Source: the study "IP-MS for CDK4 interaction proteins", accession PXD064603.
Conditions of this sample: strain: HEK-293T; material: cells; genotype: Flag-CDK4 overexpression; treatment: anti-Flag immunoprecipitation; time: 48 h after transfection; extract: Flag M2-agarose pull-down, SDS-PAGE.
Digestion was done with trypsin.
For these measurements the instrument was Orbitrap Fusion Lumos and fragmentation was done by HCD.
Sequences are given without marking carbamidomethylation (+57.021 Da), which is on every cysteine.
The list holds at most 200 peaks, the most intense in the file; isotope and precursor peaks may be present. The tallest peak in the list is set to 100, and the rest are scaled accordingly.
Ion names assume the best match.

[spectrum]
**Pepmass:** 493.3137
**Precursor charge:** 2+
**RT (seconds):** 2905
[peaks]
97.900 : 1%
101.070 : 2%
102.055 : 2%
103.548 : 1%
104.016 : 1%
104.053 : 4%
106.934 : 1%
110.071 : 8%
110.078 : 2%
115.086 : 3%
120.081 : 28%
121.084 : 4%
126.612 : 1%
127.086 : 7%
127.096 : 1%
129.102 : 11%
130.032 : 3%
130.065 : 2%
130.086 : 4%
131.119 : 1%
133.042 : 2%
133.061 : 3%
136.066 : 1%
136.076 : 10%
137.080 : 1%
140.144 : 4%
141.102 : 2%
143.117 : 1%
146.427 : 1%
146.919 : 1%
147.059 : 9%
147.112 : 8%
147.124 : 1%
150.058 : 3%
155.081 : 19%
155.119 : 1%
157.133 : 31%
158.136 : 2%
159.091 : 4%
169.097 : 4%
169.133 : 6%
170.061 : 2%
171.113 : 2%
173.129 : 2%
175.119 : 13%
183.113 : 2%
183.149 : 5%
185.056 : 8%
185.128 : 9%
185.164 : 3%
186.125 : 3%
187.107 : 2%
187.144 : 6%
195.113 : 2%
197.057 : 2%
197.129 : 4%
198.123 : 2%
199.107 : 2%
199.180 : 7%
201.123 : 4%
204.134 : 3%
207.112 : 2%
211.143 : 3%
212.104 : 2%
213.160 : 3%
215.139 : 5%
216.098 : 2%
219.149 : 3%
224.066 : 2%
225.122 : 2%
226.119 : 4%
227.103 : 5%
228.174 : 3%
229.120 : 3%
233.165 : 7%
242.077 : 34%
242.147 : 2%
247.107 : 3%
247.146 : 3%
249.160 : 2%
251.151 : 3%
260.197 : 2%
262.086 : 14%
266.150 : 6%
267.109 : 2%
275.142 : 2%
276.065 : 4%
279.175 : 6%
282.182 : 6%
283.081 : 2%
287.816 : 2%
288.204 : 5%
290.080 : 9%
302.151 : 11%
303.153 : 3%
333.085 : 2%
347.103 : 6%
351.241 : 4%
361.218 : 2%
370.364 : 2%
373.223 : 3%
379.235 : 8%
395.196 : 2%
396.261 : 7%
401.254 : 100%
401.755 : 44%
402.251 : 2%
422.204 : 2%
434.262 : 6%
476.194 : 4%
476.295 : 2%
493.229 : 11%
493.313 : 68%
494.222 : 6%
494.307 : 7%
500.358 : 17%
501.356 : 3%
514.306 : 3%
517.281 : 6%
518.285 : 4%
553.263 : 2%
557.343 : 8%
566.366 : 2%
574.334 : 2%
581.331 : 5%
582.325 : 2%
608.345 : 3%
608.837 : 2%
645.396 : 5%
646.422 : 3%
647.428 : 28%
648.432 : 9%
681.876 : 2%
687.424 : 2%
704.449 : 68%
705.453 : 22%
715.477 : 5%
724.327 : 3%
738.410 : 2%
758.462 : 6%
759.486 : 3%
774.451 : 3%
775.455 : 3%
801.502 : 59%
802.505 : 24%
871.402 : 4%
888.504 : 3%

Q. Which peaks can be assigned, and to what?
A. y1 175.12 | y2 288.20 | y4 500.36 | y5 647.43 | y6 704.45 | y7 801.50 | y7(2+) 401.25 | b2 185.13 | b3 282.18 | y6-NH3 687.42 | a2 157.13 | parent(2+) 493.31 | PG-CO internal 127.09 | PG internal 155.08 | LP-CO internal 183.15 | VL-CO internal 185.16 | LP internal 211.14 | VL internal 213.16 | FV-CO internal 219.15 | FV internal 247.15 | PGF internal 302.15 | PGFVL internal 514.31 | imm F 120.08 | imm F iso1 121.08 | a2 iso1 158.14 | PGF internal iso1 303.15 | y7(2+) iso1 401.76 | y4 iso1 501.36 | y5 iso1 648.43 | y6 iso1 705.45 | y7 iso1 802.51

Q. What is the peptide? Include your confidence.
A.
* ALPGFVLLR, probability 0.99